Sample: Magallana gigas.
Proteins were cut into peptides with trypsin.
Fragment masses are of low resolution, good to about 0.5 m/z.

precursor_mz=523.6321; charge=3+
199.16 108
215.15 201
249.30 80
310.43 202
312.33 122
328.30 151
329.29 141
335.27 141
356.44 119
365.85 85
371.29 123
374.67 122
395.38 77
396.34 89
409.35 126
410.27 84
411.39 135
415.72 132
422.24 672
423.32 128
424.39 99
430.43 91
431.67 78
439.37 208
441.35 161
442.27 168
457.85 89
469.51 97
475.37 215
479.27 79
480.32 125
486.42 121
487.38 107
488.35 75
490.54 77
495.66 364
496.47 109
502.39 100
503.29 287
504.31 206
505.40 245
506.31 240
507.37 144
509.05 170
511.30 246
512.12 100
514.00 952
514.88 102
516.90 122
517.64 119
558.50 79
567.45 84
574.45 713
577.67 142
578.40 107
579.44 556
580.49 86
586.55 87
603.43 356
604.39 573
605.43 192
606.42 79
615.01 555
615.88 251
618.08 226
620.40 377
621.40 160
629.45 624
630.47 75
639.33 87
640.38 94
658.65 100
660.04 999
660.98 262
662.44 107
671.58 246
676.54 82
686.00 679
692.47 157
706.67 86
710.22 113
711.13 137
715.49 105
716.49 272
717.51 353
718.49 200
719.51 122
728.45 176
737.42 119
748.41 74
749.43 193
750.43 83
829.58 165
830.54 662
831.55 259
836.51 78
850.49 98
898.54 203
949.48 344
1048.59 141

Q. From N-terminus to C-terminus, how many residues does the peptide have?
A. 14 residues in total.

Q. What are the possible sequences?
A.
#1 VVLPAVLEQVVSC[Carbamidomethyl]R, probability 0.99

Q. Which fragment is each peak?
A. 335.27 (y2), 422.24 (y3), 620.40 (y5), 748.41 (y6), 439.37 (y7++), 495.66 (y8++), 629.45 (y11++), 686.00 (y12++), 199.16 (b2), 312.33 (b3), 409.35 (b4), 480.32 (b5), 579.44 (b6), 692.47 (b7), 411.39 (b8++), 949.48 (b9), 475.37 (b9++), 1048.59 (b10), 574.45 (b11++), 618.08 (b12++), 503.29 (y4-H2O), 423.32 (y3 isotope), 580.49 (b6 isotope), 621.40 (y5 isotope)

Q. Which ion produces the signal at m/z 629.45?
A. The peak at m/z 629.45 is assigned to y11++, which represents the last 11 residues (PAVLEQVVSCR), charge 2+.

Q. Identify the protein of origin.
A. Vacuolar protein sorting-associated protein 35 (A0A8W8JX11), residues 244 to 257; it is shared, with other genes numbering 2.

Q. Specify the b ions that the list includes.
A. b2, b3, b4, b5, b6, b7, b8, b9, b10, b11 and b12.